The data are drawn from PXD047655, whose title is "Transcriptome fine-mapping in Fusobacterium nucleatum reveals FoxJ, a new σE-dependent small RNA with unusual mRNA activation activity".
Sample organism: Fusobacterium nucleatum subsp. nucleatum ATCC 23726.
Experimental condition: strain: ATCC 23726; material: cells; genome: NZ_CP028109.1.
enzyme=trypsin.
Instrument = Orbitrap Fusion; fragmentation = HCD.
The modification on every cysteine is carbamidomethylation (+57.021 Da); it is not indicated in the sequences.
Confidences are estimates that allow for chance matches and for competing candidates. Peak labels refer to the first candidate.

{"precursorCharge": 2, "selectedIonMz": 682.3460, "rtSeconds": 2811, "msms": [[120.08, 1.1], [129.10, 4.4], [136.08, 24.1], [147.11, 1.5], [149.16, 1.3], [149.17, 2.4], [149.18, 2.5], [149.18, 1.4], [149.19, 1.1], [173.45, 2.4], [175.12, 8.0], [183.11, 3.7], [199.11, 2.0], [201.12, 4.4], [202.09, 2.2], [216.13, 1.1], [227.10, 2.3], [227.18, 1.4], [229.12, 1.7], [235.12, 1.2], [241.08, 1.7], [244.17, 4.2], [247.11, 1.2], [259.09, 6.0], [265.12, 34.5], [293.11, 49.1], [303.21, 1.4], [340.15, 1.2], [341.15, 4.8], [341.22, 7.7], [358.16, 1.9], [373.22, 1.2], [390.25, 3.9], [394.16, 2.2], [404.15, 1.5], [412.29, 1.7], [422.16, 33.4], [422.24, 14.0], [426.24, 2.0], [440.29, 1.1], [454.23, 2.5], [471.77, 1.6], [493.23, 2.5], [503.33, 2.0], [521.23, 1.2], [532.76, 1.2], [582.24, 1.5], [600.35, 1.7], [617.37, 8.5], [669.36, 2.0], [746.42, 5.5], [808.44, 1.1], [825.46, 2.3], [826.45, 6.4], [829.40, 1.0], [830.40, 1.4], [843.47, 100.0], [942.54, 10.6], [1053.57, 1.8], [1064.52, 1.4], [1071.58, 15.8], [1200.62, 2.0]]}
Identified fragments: {"175.12": "y1 +R", "303.21": "y2 +K", "390.25": "y3 +S", "503.33": "y4 +I", "617.37": "y5 +N", "746.42": "y6 +E", "843.47": "y7 +P", "422.24": "y7²⁺", "942.54": "y8 +V", "471.77": "y8²⁺", "1071.58": "y9 +E", "1200.62": "y10 +E", "293.11": "b2 +YE", "422.16": "b3 +E", "521.23": "b4 +V", "373.22": "y3-NH3", "600.35": "y5-NH3", "825.46": "y7-H2O", "826.45": "y7-NH3", "1053.57": "y9-H2O", "404.15": "b3-H2O", "265.12": "a2", "394.16": "a3", "493.23": "a4", "183.11": "internal IS-H2O", "199.11": "internal PE-CO", "201.12": "internal IS", "216.13": "internal SK", "227.10": "internal PE", "229.12": "internal EV", "241.08": "internal EE-H2O", "259.09": "internal EE", "340.15": "internal EEV-H2O", "341.15": "internal PEN", "358.16": "internal EEV", "454.23": "internal PENI", "669.36": "internal PENISK", "136.08": "imm Y"}
ID: YEEVPENISKR - 99%
Theoretical neutral mass: 1362.6779 Da; Mass error: -0.4 ppm; Matched intensity: 88%; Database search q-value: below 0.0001; Stretches of unproven order: none